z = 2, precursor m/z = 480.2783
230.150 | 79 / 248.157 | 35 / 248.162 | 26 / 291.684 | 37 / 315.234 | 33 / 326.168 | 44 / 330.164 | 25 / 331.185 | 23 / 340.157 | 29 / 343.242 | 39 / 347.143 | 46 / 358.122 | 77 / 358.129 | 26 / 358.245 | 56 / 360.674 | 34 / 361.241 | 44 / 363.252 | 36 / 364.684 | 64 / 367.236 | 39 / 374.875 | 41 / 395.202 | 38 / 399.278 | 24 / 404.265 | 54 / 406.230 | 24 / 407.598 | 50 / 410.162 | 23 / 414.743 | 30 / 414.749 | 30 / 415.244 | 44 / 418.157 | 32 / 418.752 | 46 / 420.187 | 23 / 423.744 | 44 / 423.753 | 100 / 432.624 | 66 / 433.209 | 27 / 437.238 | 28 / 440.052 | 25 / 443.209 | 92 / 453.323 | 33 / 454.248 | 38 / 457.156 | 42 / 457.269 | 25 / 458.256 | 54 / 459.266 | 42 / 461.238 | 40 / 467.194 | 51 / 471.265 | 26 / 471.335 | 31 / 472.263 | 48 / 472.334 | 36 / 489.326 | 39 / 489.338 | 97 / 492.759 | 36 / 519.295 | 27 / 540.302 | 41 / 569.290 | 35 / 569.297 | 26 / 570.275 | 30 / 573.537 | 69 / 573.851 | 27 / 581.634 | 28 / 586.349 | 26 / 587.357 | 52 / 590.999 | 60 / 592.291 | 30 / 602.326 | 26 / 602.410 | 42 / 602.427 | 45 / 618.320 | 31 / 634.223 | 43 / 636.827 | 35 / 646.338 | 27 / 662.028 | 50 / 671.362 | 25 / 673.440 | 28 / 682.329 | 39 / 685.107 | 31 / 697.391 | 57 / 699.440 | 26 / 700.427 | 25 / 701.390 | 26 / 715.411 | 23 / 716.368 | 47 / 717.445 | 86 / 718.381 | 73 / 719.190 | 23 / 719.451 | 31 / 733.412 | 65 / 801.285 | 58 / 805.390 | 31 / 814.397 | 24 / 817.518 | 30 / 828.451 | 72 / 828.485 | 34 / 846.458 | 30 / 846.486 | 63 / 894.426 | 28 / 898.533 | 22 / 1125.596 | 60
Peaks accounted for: 361.241 -> y3; 489.338 -> y4; 602.427 -> y5; 717.445 -> y6; 846.486 -> y7; 423.753 -> y7^2+; 358.122 -> b3; 828.451 -> b7; 471.335 -> y4-H2O; 699.440 -> y6-H2O; 700.427 -> y6-NH3; 828.485 -> y7-H2O; 414.743 -> y7-H2O^2+; 415.244 -> y7-NH3^2+; 682.329 -> b6-H2O; 471.265 -> prec-H2O^2+; 358.245 -> int(KTK); 458.256 -> int(DIKT)
Best match: [+42.0106]-AEDIKTKI 90%
Elemental formula: C42H74N10O15; Mass error: +8.9 ppm; Matched intensity: 23%; Cleavages seen: 6 of 7; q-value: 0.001; From protein: Cytochrome c oxidase subunit 6B1 (Cox6b1, P56391); Protein positions: 2-9; Measured neutral mass: 958.542 Da; Residues the ladder does not order: T6-K7

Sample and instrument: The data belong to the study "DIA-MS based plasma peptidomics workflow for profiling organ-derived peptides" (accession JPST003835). The sample analysed here came from Mus musculus. The sample: material: muscle; extract: endogenous peptide extract. The peptides went into the measurement without being digested by a protease. Measurements were performed with timsTOF HT as the instrument.